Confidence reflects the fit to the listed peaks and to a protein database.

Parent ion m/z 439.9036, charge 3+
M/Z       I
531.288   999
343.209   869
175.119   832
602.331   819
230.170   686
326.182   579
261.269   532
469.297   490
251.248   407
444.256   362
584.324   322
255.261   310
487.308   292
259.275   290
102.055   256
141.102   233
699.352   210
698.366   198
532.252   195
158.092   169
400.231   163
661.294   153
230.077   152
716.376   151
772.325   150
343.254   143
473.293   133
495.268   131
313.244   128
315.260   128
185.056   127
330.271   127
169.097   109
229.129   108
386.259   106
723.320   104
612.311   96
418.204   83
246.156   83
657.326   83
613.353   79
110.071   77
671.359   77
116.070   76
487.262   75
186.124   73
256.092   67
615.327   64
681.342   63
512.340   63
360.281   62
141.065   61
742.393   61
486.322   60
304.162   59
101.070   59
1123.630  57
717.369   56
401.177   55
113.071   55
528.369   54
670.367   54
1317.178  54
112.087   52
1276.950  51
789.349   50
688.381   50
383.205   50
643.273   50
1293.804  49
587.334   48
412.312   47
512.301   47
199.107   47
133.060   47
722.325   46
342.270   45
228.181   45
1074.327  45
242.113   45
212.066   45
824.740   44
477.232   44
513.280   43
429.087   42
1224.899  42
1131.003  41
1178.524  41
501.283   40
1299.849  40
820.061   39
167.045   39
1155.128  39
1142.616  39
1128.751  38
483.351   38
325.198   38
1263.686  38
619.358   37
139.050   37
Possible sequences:
* EK[TMT6plex]DNASTPAR - 99%
Calculated monoisotopic mass: 1316.6887 Da
Precursor mass error: +0.2 ppm
Intensity explained: 57%
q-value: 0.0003
Protein match: Nucleolin (MGAL_10B047439, A0A8B6EPX2)
Precursor neutral mass: 1316.689 Da
Order not fixed by the main ion series: E1-K2
Fragment assignments:
a1: 102.055
imm R-NH3: 112.087
internal PA-CO: 141.102
y1-NH3: 158.092
internal PA: 169.097
y1: 175.119
internal TP: 199.107
y2-NH3: 229.129
internal DN: 230.077
intact tag: 230.170
y2: 246.156
y3-H2O: 325.198
y3-NH3: 326.182
y3: 343.209
y4: 444.256
b2-H2O: 469.297
internal K[TMT6plex]D: 473.293
b2: 487.308
y5-H2O: 513.280
y5: 531.288
b3-H2O: 584.324
internal K[TMT6plex]DN: 587.334
b3: 602.331
a4: 688.381
b4-H2O: 698.366
b4-NH3: 699.352
b4: 716.376

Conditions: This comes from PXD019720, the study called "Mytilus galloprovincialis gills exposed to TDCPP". Organism: Mytilus galloprovincialis. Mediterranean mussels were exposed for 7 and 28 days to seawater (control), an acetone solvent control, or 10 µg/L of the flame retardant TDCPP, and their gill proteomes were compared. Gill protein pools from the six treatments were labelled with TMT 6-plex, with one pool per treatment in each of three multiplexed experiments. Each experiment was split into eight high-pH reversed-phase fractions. Experimental condition: run type: fraction series; material: gills; mixed conditions: control, solvent control (acetone) and TDCPP 10 µg/L at 7 and 28 days; extract: high pH reversed-phase peptide fraction; fraction: fraction 1. Cleavage enzyme: trypsin. The peptides were measured on LTQ Orbitrap Elite.